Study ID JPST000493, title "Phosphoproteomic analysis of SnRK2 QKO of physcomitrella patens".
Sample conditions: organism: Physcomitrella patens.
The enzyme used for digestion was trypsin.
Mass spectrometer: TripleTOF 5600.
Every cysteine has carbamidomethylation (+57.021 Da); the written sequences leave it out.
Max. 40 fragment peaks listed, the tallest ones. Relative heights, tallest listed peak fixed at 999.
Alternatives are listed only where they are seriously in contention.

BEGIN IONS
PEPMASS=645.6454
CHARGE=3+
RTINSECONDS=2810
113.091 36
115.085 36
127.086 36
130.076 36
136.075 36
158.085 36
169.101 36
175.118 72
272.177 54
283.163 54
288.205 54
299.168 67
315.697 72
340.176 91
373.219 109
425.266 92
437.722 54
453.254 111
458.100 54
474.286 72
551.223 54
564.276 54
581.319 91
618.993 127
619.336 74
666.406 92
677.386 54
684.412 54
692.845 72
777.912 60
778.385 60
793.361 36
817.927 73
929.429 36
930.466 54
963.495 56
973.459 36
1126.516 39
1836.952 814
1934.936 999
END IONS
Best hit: RGS(+79.97)GIQLGPDEDRWIR (confidence 99%)
Formula: C79H128N27O28P
Calculated mass: 1933.9160 Da
Error: -0.8 ppm
Matched intensity: 23%
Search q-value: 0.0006
Assignments:
ion	m/z
y1+	175.118
y2+	288.205
y4++	315.697
b4-H3PO4+	340.176
y6++	437.722
b5-H3PO4+	453.254
y3+	474.286
b5+	551.223
b6-H3PO4+	581.319
y11++	692.845
y13++	777.912
b9-NH3+	929.429
b10-H3PO4+	963.495
y9-NH3+	1126.516